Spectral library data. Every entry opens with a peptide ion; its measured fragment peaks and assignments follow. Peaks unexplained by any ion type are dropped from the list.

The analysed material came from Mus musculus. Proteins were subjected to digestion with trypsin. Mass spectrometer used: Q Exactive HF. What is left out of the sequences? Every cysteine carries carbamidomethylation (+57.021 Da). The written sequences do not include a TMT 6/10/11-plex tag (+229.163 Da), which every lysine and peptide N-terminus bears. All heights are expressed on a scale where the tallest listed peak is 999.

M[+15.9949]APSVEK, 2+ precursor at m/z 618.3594
1) 859.516  73 y6+
2) 788.472  126 y5+
3) 691.423  40 y4+
4) 667.399  16 b5-CH4SO+
5) 604.388  45 y3+
6) 586.358  182 precursor-CH4SO++
7) 568.330  15 b4-CH4SO+
8) 505.320  133 y2+
9) 487.309  17 y2-H2O+
10) 384.246  89 b2-CH4SO+
11) 377.206  47 b1+
12) 376.276  433 y1+
13) 230.170  999 intact tag
14) 102.056  41 imm. E
Posterior probability: 99%

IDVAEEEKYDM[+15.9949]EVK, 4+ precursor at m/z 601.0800
1) 886.473  62 b6+
2) 825.936  95 b10++
3) 757.430  172 b5+
4) 687.423  52 y4-CH4SO+
5) 686.890  103 b8++
6) 628.388  303 b4+
7) 616.354  50 internal EEK
8) 604.389  118 y3+
9) 586.378  72 y3-H2O+
10) 557.350  402 b3+
11) 529.355  52 a3+
12) 487.308  90 internal EK
13) 475.345  267 y2+
14) 458.282  553 b2+
15) 376.276  936 y1+
16) 343.255  138 b1+
17) 315.259  125 a1+
18) 230.170  999 intact tag
19) 136.076  234 imm. Y
20) 102.056  286 imm. E
Posterior probability: 99%

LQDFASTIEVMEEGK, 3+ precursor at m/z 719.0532
1) 1234.654  186 b9+
2) 1105.610  67 b8+
3) 1087.600  71 b8-H2O+
4) 1050.537  69 y7+
5) 992.527  358 b7+
6) 974.516  623 b7-H2O+
7) 964.532  73 a7+
8) 921.493  102 y6+
9) 891.479  279 b6+
10) 873.469  328 b6-H2O+
11) 863.482  62 a6+
12) 822.424  345 y5+
13) 804.447  529 b5+
14) 776.453  59 a5+
15) 733.410  653 b4+
16) 705.415  49 a4+
17) 691.384  515 y4+
18) 673.373  138 y4-H2O+
19) 586.341  999 b3+
20) 562.341  573 y3+
21) 544.335  85 y3-H2O+
22) 471.313  133 b2+
23) 433.298  978 y2+
24) 376.276  287 y1+
25) 343.254  112 b1+
26) 315.260  54 a1+
27) 261.091  89 internal ME
28) 259.093  39 internal EE
29) 243.134  105 internal IE
30) 241.082  51 internal EE-H2O
31) 233.096  70 internal ME-CO
32) 231.116  29 internal VM
33) 230.171  488 intact tag
34) 229.119  52 internal EV
35) 215.140  88 internal TI
36) 203.121  97 internal VM-CO
37) 201.124  71 internal EV-CO
38) 187.144  126 internal TI-CO
39) 120.081  484 imm. F
40) 104.053  108 imm. M
41) 102.056  77 imm. E
Posterior probability: 99%

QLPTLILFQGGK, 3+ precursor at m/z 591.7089
1) 1008.668  52 b7+
2) 895.584  397 b6+
3) 878.531  42 y6+
4) 867.584  57 a6+
5) 782.499  960 b5+
6) 765.443  202 y5+
7) 764.492  105 b5-H2O+
8) 754.504  247 a5+
9) 669.415  631 b4+
10) 651.404  426 b4-H2O+
11) 641.418  52 a4+
12) 618.379  292 y4+
13) 601.352  238 y4-NH3+
14) 600.369  62 y4-H2O+
15) 490.320  935 y3+
16) 471.314  629 b2+
17) 443.320  84 a2+
18) 433.298  258 y2+
19) 376.276  448 y1+
20) 358.229  390 b1+
21) 330.235  52 a1+
22) 276.135  47 internal FQ
23) 230.171  525 intact tag
24) 217.153  44 y2++
25) 120.081  999 imm. F
26) 101.072  63 imm. Q
Posterior probability: 99%

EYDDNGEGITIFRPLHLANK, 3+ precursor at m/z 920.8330
1) 1109.462  63 b8+
2) 1052.437  49 b7+
3) 1021.637  71 y7+
4) 1005.584  46 y16++ isotope
5) 1005.085  30 y16++
6) 923.400  30 b6+
7) 866.373  35 b5+
8) 855.026  31 y13++
9) 811.503  41 y5+
10) 752.331  160 b4+
11) 674.442  77 y4+
12) 637.304  139 b3+
13) 561.357  122 y3+
14) 522.277  49 b2+
15) 490.320  86 y2+
16) 376.276  340 y1+
17) 359.213  189 b1+
18) 331.218  116 a1+
19) 230.171  999 intact tag
20) 136.076  96 imm. Y
21) 120.081  118 imm. F
22) 112.087  43 imm. R-NH3
23) 110.072  281 imm. H
24) 102.056  43 imm. E
Posterior probability: 99%

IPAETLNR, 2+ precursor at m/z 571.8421
1) 800.428  371 y7+
2) 783.402  49 y7-NH3+
3) 782.416  17 y7-H2O+
4) 741.439  64 b5+
5) 723.425  18 b5-H2O+
6) 703.375  46 y6+
7) 640.387  106 b4+
8) 632.336  18 y5+
9) 626.314  20 internal PAETLN
10) 612.394  20 a4+
11) 512.272  22 internal PAETL
12) 511.345  38 b3+
13) 503.295  99 y4+
14) 486.268  20 y4-NH3+
15) 402.246  28 y3+
16) 399.188  87 internal PAET
17) 385.220  22 y3-NH3+
18) 343.254  260 b1+
19) 315.260  291 a1+
20) 302.135  22 internal AET
21) 298.140  110 internal PAE
22) 289.163  25 y2+
23) 272.136  78 y2-NH3+
24) 230.170  999 intact tag
25) 215.140  22 internal TL
26) 187.144  24 internal TL-CO
27) 175.119  189 y1+
28) 169.097  86 internal PA
29) 158.093  45 y1-NH3+
30) 141.102  33 internal PA-CO
31) 112.088  44 imm. R-NH3
32) 102.056  17 imm. E
Posterior probability: 99%